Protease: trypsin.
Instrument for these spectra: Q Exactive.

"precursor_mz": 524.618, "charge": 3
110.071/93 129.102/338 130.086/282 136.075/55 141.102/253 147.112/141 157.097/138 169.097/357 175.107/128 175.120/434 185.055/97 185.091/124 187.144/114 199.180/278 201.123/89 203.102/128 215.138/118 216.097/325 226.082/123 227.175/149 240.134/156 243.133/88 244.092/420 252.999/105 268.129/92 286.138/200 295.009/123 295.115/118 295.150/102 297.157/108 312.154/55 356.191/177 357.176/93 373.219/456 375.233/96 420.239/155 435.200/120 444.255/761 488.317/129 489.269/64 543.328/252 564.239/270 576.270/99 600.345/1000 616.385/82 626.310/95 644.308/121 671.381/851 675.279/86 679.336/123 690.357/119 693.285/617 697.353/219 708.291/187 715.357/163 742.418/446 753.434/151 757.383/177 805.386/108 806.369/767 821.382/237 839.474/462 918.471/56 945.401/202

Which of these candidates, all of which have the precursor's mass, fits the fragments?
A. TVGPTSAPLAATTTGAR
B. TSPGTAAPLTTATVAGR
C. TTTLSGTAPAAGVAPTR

C, peptide TTTLSGTAPAAGVAPTR.

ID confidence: 0.99
Explained peaks: 129.102 GV-CO internal; 141.102 AP-CO internal; 157.097 GV internal; 169.097 AP internal; 175.107 a2+; 175.120 y1+; 185.091 b2-H2O+; 187.144 TL-CO internal; 201.123 LS internal; 203.102 b2+; 215.138 TL internal; 240.134 APA internal; 286.138 b3-H2O+; 297.157 PAAG internal; 356.191 y3-NH3+; 373.219 y3+; 420.239 y9++; 444.255 y4+; 543.328 y5+; 600.345 y6+; 671.381 y7+; 715.357 b8-H2O+; 742.418 y8+; 839.474 y9+